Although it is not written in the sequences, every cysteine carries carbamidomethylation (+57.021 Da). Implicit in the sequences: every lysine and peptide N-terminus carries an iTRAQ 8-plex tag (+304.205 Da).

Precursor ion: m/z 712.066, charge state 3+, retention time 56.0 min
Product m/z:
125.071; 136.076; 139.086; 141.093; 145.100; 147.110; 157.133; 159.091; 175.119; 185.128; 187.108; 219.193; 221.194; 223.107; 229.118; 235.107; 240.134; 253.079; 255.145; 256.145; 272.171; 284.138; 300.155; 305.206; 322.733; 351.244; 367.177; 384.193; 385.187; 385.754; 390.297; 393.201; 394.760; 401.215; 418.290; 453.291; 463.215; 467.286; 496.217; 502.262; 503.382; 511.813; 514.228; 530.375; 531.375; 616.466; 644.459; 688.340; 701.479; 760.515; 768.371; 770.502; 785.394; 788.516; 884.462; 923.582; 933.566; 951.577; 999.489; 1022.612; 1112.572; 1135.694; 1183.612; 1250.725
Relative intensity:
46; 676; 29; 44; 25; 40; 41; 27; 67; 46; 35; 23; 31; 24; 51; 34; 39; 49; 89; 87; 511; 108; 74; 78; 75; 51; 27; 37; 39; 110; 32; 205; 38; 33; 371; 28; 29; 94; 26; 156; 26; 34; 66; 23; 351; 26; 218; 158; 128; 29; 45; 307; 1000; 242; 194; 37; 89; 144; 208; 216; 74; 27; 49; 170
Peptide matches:
1. ILLGSYALDVPWTEPR	near certain, 99%
PTMs: only the fixed ones
Elemental formula: C93[13C]7H156N23[15N]O27
Share of listed intensity explained: 87%
Bond coverage: 15 of 15
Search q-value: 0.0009
Protein: Peptidase M60 domain-containing protein (C7M84_018878, A0A423SGB9)
Taxon: Penaeus vannamei
Neutral mass: 2133.176 Da
Order not fixed by the main ion series: none
Ions assigned: 785.394 -> y6 | 136.076 -> immonium Y | 272.171 -> y2 | 418.290 -> b1 | 531.375 -> b2 | 770.502 -> b5-H2O | 788.516 -> b5 | 644.459 -> b3 | 1022.612 -> b7 | 999.489 -> y8 | 393.201 -> y6^2 | 884.462 -> y7 | 1250.725 -> b9 | 688.340 -> y5 | 502.262 -> y4 | 951.577 -> b6 | 701.479 -> b4 | 284.138 -> int(PW) | 255.145 -> y2-NH3 | 933.566 -> b6-H2O | 256.145 -> int(PW-CO) | 1112.572 -> y9 | 300.155 -> int(ALD) | 175.119 -> y1 | 514.228 -> int(PWTE) | 229.118 -> int(LD) | 1183.612 -> y10 | 185.128 -> int(AL) | 768.371 -> y6-NH3 | 157.133 -> int(AL-CO) | 385.187 -> int(PWT) | 384.193 -> y3-NH3 | 923.582 -> a6 | 235.107 -> int(YA) | 401.215 -> y3 | 390.297 -> a1 | 463.215 -> int(YALD) | 1135.694 -> b8 | 367.177 -> int(PWT-H2O) | 159.091 -> immonium W | 503.382 -> a2 | 616.466 -> a3

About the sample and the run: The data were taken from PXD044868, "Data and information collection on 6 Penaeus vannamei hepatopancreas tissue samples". Taxon: Penaeus vannamei. Sample conditions: material: hepatopancreas; treatment: white spot syndrome virus infection; time: 12 h post infection. Protease for the digest: trypsin. Acquisition instrument: Q Exactive HF.